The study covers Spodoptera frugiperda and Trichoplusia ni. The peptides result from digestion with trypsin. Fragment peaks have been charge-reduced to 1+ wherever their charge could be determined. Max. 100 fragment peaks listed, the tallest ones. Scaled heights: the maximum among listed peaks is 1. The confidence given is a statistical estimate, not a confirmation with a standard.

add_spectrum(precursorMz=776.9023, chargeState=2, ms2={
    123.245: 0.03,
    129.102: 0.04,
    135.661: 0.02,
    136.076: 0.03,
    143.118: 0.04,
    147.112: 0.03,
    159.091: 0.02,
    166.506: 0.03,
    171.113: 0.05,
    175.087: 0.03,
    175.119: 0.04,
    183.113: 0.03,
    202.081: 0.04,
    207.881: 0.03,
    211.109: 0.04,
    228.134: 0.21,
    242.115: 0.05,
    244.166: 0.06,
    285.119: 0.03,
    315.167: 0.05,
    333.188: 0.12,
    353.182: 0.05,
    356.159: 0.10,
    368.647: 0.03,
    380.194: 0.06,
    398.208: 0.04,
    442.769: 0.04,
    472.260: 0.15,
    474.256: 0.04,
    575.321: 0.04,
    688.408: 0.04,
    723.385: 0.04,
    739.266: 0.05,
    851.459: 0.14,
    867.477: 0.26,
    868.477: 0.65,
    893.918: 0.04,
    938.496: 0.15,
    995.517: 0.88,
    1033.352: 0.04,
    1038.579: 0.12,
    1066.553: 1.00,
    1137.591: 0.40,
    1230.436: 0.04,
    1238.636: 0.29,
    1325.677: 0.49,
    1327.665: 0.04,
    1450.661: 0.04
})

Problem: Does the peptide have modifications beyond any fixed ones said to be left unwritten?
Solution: Nope.

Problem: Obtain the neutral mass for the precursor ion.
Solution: Evaluating 2 × (m/z − 1.00728) gives 1551.790 Da.

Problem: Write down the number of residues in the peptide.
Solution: A total of 15 residues.

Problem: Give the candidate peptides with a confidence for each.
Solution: INSTAAGSYLLEASR
Confidence: very strong, 99%

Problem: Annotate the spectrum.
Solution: [(136.076, "Imm-Y"), (175.119, "y1"), (202.081, "internal-NS"), (211.109, "b2-NH3"), (228.134, "b2"), (315.167, "b3"), (333.188, "y3"), (398.208, "b4-H2O"), (575.321, "y5"), (851.459, "y7"), (938.496, "y8"), (995.517, "y9"), (1066.553, "y10"), (1137.591, "y11"), (1238.636, "y12"), (1325.677, "y13")]

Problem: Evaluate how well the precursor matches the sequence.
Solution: Calculation gives m/z 776.9019, hence an error of +0.5 ppm.

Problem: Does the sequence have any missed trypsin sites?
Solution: Count: 0.